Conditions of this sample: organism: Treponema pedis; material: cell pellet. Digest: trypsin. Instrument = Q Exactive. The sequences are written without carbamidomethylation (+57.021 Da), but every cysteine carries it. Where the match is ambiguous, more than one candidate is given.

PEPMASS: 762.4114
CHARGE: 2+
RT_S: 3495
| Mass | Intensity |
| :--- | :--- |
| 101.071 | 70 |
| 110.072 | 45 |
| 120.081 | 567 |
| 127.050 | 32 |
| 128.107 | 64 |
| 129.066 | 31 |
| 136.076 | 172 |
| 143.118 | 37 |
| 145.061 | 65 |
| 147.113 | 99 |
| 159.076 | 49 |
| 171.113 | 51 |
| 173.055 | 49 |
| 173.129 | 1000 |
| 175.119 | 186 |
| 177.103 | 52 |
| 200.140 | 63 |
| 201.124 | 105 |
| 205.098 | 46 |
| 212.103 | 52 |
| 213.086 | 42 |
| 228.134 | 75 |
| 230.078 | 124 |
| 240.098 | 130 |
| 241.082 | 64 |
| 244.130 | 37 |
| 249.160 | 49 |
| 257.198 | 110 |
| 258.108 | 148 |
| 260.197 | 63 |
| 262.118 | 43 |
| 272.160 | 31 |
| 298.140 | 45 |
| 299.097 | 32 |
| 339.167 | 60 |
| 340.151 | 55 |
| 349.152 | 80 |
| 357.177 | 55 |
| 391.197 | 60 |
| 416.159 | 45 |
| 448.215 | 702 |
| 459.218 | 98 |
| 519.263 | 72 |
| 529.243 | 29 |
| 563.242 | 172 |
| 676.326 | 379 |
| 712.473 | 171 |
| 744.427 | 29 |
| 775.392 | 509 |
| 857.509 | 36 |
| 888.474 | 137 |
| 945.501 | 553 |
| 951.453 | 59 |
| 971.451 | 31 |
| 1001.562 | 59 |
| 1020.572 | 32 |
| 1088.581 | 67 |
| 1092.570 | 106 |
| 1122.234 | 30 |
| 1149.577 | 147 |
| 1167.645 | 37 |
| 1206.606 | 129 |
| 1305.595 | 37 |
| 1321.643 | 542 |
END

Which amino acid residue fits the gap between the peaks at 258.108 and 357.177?
gap=99.069; residue=valine (V); residue mass=99.068

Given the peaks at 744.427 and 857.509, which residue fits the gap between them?
The spacing of 113.082 matches leucine or isoleucine (L/I), whose residue mass is 113.084.

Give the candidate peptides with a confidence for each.
- QEVFYINLQEIK	very high, 99%

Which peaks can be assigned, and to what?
[(147.113, "y1+"), (260.197, "y2+"), (744.427, "y6+"), (857.509, "y7+"), (1020.572, "y8+"), (1167.645, "y9+"), (258.108, "b2+"), (357.177, "b3+"), (240.098, "b2-H2O+"), (241.082, "b2-NH3+"), (339.167, "b3-H2O+"), (340.151, "b3-NH3+"), (101.071, "a1+"), (120.081, "F immonium"), (136.076, "Y immonium")]

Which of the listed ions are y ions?
y1, y2, y6, y7, y8 and y9.

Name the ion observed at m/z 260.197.
The signal at m/z 260.197 is annotated y2+: the last 2 residues (IK), charge 1+.

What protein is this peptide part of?
SPFH domain-containing protein (HMPREF9195_02068, A0AA87NQ55, Treponema medium), residues 124 to 135 (shared; other genes: 1).

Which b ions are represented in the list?
b2 and b3.